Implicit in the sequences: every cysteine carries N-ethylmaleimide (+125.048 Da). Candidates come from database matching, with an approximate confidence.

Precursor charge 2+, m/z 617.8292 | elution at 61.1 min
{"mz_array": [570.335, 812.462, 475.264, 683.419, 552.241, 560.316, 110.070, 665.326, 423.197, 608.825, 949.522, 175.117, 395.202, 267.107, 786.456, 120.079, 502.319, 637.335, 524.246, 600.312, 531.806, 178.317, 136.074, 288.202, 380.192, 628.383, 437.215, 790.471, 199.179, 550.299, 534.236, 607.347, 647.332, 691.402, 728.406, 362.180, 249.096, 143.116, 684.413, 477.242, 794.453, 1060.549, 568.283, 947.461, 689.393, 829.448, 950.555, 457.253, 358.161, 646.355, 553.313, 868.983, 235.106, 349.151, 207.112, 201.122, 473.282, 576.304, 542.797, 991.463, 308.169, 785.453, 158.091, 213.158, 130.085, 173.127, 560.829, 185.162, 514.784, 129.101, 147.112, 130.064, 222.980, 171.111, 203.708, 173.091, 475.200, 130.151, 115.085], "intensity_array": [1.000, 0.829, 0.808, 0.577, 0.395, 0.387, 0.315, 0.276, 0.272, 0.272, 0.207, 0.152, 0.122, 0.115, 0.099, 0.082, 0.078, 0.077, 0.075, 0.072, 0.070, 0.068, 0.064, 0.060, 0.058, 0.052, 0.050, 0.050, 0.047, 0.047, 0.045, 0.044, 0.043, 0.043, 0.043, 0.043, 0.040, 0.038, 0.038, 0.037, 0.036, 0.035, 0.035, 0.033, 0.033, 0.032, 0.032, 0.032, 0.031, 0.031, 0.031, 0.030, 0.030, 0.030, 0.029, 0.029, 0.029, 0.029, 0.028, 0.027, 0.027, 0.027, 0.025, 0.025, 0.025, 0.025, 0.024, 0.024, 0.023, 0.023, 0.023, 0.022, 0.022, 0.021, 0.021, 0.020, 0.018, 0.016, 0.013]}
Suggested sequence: DGLHELPGQIR
Assignment confidence: almost certain
Not ruled out: n/a
Molecular formula: C53H87N17O17 | Precursor error: -2.2 ppm | Intensity explained: 79% | Specificity: one end was not made by the enzyme
Annotation:
- 110.070: immonium H
- 143.116: GL-28 internal
- 158.091: y1-17
- 171.111: GL internal
- 175.117: y1
- 249.096: HE-18 internal
- 267.107: HE internal
- 288.202: y2
- 308.169: GLH internal
- 362.180: LHE-18 internal
- 380.192: LHE internal
- 395.202: a4
- 423.197: b4
- 437.215: GLHE internal
- 473.282: y4
- 475.264: y8^2
- 477.242: HELP internal
- 524.246: a5
- 531.806: y9^2
- 534.236: b5-18
- 552.241: b5
- 553.313: y5-17
- 560.316: y10^2
- 570.335: y5
- 608.825: precursor-18^2
- 665.326: b6
- 683.419: y6
- 794.453: y7-18
- 812.462: y7
- 947.461: b9
- 949.522: y8
- 1060.549: b10

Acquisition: Species listed for the study: Yarrowia lipolytica and Rhodotorula toruloides. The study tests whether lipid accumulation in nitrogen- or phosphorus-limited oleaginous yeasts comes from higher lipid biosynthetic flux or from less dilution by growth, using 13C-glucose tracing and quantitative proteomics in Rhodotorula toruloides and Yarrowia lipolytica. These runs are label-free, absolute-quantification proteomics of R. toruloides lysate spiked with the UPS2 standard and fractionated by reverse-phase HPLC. Sample conditions: strain: IFO0880; material: cells; method: label-free data-dependent acquisition, Orbitrap Fusion Lumos. Protein digestion was performed with trypsin. The technique used to fragment the peptides was HCD.